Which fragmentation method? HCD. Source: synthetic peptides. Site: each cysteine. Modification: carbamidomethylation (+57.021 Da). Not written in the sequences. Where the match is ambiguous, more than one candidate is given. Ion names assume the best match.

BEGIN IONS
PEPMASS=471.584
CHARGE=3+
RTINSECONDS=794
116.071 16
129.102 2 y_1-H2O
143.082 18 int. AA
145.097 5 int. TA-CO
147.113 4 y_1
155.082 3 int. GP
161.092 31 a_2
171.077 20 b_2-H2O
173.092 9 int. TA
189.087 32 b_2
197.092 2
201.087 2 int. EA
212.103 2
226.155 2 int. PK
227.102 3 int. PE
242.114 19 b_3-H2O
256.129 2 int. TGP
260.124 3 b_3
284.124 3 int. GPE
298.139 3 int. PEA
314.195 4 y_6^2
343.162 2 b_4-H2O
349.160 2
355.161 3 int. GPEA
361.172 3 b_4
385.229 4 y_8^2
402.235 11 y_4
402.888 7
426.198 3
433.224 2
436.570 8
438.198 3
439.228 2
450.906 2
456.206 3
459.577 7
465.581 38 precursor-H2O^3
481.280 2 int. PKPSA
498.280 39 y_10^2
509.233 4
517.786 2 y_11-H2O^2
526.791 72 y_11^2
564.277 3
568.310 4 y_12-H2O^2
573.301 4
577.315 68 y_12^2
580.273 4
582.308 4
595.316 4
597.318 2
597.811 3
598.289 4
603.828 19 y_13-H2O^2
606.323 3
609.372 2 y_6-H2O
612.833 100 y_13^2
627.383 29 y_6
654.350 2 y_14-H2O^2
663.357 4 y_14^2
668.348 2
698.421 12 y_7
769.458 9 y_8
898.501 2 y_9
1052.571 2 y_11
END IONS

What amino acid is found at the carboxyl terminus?
Lysine, symbol K.

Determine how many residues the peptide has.
15 residues in total.

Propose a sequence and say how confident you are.
STATGPEAAPKPSAK
Probability correct: 99%

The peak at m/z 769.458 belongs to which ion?
Ion: y_8. m/z: 769.458. Corresponds to the last 8 residues (AAPKPSAK), charge 1+.